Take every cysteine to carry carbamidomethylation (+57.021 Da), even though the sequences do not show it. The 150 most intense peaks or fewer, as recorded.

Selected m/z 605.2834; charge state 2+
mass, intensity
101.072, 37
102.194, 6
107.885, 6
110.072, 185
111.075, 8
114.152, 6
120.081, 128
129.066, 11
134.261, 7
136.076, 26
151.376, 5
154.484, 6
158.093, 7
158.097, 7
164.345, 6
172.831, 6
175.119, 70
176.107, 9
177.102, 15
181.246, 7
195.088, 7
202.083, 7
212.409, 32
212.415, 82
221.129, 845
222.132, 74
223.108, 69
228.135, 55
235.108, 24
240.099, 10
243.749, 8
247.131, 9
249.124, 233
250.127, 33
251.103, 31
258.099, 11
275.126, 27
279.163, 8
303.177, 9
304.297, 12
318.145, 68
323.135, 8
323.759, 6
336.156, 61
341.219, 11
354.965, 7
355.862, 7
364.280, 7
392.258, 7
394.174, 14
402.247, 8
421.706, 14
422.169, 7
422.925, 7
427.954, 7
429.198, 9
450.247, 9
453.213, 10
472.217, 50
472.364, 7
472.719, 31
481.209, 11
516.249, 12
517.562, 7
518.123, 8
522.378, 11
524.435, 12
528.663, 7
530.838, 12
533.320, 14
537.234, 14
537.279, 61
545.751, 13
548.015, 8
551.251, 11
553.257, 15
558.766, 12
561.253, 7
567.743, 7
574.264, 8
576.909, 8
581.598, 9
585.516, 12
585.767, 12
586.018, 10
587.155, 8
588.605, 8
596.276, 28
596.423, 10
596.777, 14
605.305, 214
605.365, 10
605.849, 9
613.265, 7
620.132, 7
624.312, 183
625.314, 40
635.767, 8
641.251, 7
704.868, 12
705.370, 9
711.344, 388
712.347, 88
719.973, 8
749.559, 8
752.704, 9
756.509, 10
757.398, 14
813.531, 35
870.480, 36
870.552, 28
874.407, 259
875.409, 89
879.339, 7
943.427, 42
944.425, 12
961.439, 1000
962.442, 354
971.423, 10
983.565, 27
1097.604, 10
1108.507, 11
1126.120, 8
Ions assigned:
m/z 175.12: y1 +R
m/z 303.18: y2 +Q
m/z 450.25: y3 +F
m/z 537.28: y4 +S
m/z 624.31: y5 +S
m/z 711.34: y6 +S
m/z 874.41: y7 +Y
m/z 961.44: y8 +S
m/z 1108.51: y9 +F
m/z 249.12: b2 +TF
m/z 336.16: b3 +S
m/z 158.09: y1-NH3
m/z 429.20: y7-NH3^2
m/z 943.43: y8-H2O
m/z 472.22: y8-H2O^2
m/z 545.75: y9-H2O^2
m/z 318.15: b3-H2O
m/z 481.21: b4-H2O
m/z 221.13: a2
m/z 596.28: precursor-H2O^2
m/z 223.11: int. SY-CO
m/z 235.11: int. FS
m/z 251.10: int. SY
m/z 101.07: Imm-Q
m/z 120.08: Imm-F
m/z 136.08: Imm-Y
m/z 222.13: a2 isotope
m/z 250.13: b2 isotope
m/z 472.72: y8-H2O^2 isotope
m/z 596.78: precursor-H2O^2 isotope
m/z 625.31: y5 isotope
m/z 712.35: y6 isotope
m/z 875.41: y7 isotope
m/z 944.43: y8-H2O isotope
m/z 962.44: y8 isotope
Ranked matches:
1. TFSYSSSFQR (99%)
Mass error: +5.0 ppm
Bond coverage: 9 of 9
Protein: Zinc finger protein 564 (ZNF564, Q8TBZ8)
Position in protein: 513-522
Residues the ladder does not order: none

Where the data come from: Organism: Homo sapiens. Sample details: strain: U2OS; material: cells; method: Q Exactive HF; fraction: F5. Protease: trypsin. Fragmentation method: HCD.